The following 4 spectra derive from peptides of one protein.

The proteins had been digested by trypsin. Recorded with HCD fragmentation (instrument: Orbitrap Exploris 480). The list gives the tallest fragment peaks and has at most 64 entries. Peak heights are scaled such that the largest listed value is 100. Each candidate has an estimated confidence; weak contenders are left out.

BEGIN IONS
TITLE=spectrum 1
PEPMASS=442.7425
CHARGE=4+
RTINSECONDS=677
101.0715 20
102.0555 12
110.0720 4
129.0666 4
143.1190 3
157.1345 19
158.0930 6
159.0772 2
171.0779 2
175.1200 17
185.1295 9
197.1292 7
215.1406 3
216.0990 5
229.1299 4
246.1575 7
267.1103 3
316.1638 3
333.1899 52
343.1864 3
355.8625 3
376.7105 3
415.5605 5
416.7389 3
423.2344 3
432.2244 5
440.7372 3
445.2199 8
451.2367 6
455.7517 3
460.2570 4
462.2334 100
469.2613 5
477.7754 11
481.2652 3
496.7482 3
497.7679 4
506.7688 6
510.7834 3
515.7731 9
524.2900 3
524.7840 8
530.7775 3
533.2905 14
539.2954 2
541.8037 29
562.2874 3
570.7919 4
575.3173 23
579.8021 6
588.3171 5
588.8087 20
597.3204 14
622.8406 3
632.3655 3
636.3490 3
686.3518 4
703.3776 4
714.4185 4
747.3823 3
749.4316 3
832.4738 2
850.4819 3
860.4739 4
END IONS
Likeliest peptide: ALEHGKLTSQQIESAR
Confidence in the match: 99%
Close rivals: none close
Peak assignments: 175.12 y1; 246.16 y2; 333.19 y3; 462.23 y4; 575.32 y5; 703.38 y6; 185.13 b2; 451.24 b4; 636.35 b6; 749.43 b7; 850.48 b8; 469.26 b9 2+; 533.29 b10 2+; 355.86 b10 3+; 597.32 b11 2+; 158.09 y1-NH3; 229.13 y2-NH3; 316.16 y3-NH3; 686.35 y6-NH3; 343.19 y6-H2O 2+; 832.47 b8-H2O; 416.74 b8-H2O 2+; 460.26 b9-H2O 2+; 524.29 b10-H2O 2+; 588.32 b11-H2O 2+; 588.81 b11-NH3 2+; 157.13 a2; 423.23 a4; 159.08 int(SA); 197.13 int(LT-H2O); 215.14 int(LT); 216.10 int(SQ); 267.11 int(EH); 101.07 imm Q; 102.06 imm E; 110.07 imm H

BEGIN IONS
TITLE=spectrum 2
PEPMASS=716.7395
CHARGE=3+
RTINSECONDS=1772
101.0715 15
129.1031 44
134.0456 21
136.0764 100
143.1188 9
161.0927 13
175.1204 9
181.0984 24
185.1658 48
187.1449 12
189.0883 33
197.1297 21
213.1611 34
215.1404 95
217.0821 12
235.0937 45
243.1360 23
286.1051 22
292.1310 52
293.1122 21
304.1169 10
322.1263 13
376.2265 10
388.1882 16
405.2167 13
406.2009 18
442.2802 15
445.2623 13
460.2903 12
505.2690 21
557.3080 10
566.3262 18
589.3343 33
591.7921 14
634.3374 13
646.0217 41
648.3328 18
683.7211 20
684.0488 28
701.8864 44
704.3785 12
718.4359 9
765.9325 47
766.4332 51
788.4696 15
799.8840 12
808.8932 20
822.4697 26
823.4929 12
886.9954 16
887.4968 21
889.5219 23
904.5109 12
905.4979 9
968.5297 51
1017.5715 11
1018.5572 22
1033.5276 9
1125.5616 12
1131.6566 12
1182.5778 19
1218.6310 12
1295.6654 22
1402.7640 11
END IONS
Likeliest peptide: VLYEIKGVDIETAKEALTR
Confidence in the match: 99%
Close rivals: none close
Peak assignments: 175.12 y1; 460.29 y4; 589.33 y5; 788.47 y7; 889.52 y8; 445.26 y8 2+; 1018.56 y9; 566.33 y10 2+; 1402.76 y13; 701.89 y13 2+; 765.93 y14 2+; 822.47 y15 2+; 887.00 y16 2+; 968.53 y17 2+; 646.02 y17 3+; 683.72 y18 3+; 213.16 b2; 376.23 b3; 505.27 b4; 1017.57 b9; 442.28 y4-H2O; 185.17 a2; 187.14 int(LT-CO); 197.13 int(LT-H2O); 215.14 int(LT); 243.14 int(EI); 388.19 int(LYE-H2O); 406.20 int(LYE); 136.08 imm Y; 766.43 y14 2+ iso1; 887.50 y16 2+ iso1

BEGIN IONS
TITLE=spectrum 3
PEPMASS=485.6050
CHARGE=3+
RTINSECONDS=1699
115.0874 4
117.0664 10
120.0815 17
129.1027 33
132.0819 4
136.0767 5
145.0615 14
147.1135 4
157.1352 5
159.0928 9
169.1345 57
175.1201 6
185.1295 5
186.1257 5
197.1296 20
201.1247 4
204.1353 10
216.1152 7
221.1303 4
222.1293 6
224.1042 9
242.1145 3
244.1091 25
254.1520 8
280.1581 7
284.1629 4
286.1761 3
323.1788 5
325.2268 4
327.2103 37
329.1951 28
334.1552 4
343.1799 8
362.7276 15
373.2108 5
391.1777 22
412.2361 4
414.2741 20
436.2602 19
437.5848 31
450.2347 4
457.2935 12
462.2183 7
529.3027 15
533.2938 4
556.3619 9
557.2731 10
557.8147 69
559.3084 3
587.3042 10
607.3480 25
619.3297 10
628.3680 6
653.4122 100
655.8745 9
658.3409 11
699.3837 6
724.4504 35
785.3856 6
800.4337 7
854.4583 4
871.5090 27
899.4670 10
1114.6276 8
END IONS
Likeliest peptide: GSPVGWFAPVKPGR
Confidence in the match: 99%
Close rivals: none close
Peak assignments: 175.12 y1; 329.20 y3; 457.29 y4; 556.36 y5; 653.41 y6; 327.21 y6 2+; 724.45 y7; 362.73 y7 2+; 436.26 y8 2+; 529.30 y9 2+; 1114.63 y10; 557.81 y10 2+; 607.35 y11 2+; 655.87 y12 2+; 437.58 y12 3+; 145.06 b2; 242.11 b3; 224.10 b3-H2O; 117.07 a2; 169.13 int(PV-CO); 197.13 int(PV); 216.12 int(GW-CO); 244.11 int(GW); 254.15 int(PVG); 284.16 int(SPV); 325.23 int(PVK); 334.16 int(WF); 343.18 int(VGW); 391.18 int(GWF); 462.22 int(GWFA); 587.30 int(PVGWF); 658.34 int(PVGWFA); 120.08 imm F; 159.09 imm W

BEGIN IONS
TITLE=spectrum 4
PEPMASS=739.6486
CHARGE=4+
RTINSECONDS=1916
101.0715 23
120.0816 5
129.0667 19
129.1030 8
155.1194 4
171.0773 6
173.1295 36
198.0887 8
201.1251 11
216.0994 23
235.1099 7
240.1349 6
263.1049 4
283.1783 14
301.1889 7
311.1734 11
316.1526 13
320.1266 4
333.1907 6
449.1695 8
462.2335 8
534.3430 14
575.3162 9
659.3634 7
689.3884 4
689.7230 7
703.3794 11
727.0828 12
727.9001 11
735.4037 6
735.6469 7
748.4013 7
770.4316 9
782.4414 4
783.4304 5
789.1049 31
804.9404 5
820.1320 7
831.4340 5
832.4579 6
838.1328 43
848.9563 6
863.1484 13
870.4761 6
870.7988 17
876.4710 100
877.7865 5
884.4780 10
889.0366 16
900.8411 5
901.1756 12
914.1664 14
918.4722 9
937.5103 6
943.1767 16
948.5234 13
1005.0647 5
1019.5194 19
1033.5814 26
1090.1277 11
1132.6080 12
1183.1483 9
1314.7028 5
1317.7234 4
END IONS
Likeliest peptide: GASIDFGEIGIKALEHGKLTSQQIESAR
Confidence in the match: 99%
Close rivals: none close
Peak assignments: 333.19 y3; 462.23 y4; 575.32 y5; 703.38 y6; 831.43 y7; 918.47 y8; 1019.52 y9; 1132.61 y10; 1317.72 y12; 659.36 y12 2+; 727.90 y13 2+; 848.96 y15 2+; 884.48 y16 2+; 948.52 y17 2+; 1005.06 y18 2+; 1033.58 y19 2+; 689.39 y19 3+; 1090.13 y20 2+; 727.08 y20 3+; 1183.15 y22 2+; 789.10 y22 3+; 838.13 y23 3+; 876.47 y24 3+; 914.17 y25 3+; 943.18 y26 3+; 129.07 b2; 216.10 b3; 198.09 b3-H2O; 311.17 b4-H2O; 101.07 a2; 173.13 int(SI-CO); 201.13 int(SI); 235.11 int(DF-CO); 263.10 int(DF); 316.15 int(SID); 320.13 int(DFG); 449.17 int(DFGE); 120.08 imm F; 689.72 y19 3+ iso1

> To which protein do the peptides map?
Large ribosomal subunit protein uL16 (rplP, A0A4P6HNT5, Solidesulfovibrio carbinolicus).

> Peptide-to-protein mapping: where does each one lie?
GASIDFGEIGIKALEHGKLTSQQIESAR (24-51), ALEHGKLTSQQIESAR (36-51), GSPVGWFAPVKPGR (88-101), VLYEIKGVDIETAKEALTR (102-120).

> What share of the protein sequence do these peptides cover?
61 of 137 residues; coverage 45%.